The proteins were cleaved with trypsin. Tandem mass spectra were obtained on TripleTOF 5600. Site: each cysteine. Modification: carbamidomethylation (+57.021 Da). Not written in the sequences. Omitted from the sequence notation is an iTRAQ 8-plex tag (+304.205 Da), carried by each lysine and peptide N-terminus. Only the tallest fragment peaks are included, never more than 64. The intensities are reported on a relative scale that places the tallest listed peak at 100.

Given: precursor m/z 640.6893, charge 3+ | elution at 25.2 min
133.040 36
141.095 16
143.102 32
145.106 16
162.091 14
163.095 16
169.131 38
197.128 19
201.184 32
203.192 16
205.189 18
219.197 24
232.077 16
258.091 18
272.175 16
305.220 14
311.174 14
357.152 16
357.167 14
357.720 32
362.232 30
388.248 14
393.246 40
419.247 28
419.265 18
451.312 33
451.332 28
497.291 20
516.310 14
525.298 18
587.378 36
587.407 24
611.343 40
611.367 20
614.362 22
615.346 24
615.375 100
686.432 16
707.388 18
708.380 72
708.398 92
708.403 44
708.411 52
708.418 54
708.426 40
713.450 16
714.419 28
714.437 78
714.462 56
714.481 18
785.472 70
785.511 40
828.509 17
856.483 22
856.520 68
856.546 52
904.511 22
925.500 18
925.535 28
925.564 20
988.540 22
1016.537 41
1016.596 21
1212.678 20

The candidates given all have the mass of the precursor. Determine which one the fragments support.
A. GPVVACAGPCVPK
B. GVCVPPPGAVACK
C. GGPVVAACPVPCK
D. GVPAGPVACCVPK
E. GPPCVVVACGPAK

Candidate C. Matched b and y fragment ions: 4 for A, 3 for B, 13 for C, 2 for D and 2 for E.

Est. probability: 99%
Explained peaks: 451.312 = y1; 611.343 = y2; 708.403 = y3; 904.511 = y5; 362.232 = b1; 419.247 = b2; 516.310 = b3; 615.375 = b4; 714.437 = b5; 785.472 = b6; 856.520 = b7; 1016.537 = b8; 1212.678 = b10; 587.378 = a4; 988.540 = a8; 133.040 = immonium C(cam)